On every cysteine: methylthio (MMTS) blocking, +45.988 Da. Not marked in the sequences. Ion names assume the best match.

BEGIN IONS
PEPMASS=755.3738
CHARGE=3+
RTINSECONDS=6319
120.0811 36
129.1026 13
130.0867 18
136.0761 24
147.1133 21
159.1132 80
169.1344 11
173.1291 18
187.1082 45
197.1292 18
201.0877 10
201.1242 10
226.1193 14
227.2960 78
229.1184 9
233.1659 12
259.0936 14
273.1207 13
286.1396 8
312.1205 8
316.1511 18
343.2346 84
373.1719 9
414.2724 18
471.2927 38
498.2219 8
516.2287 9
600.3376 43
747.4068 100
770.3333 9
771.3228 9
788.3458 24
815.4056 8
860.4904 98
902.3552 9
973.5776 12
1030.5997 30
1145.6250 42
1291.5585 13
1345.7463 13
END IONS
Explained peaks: 747.41 = y7 | 860.49 = y8 | 343.23 = y3 | 159.11 = a2 | 187.11 = b2 | 600.34 = y6 | 1145.63 = y11 | 471.29 = y5 | 120.08 = F immonium | 1030.60 = y10 | 788.35 = b8 | 147.11 = y1 | 130.09 = y1-NH3 | 173.13 = internal SL-CO | 414.27 = y4 | 316.15 = b3 | 197.13 = internal PV | 226.12 = internal GAP | 259.09 = internal EE | 1345.75 = y13 | 273.12 = internal ASN | 129.10 = y1-H2O | 1291.56 = b13 | 973.58 = y9 | 169.13 = internal PV-CO | 201.09 = internal EA | 201.12 = internal SL | 516.23 = b5 | 229.12 = internal VE | 771.32 = b8-NH3 | 770.33 = b8-H2O | 902.36 = b9-NH3 | 373.17 = internal SLDG | 286.14 = internal LDG | 498.22 = b5-H2O
Hits:
* SVEEASNAMSLDGIIFEGAPVK - 0.99
Molecular formula: C98H158N24O35S
Calculated mass: 2263.1042 Da
Intensity explained: 88%
Cleavages seen: 15 of 21
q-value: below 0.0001

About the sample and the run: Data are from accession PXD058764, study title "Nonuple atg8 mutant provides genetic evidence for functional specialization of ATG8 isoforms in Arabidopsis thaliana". The sample was sourced from Arabidopsis thaliana. Experimental condition: strain: Col-0; material: seedlings, 7-day-old; extract: streptavidin pull-down of biotinylated proteins, on-bead trypsin digest. Protease used: trypsin. Run on Orbitrap Exploris 480, fragmented with HCD.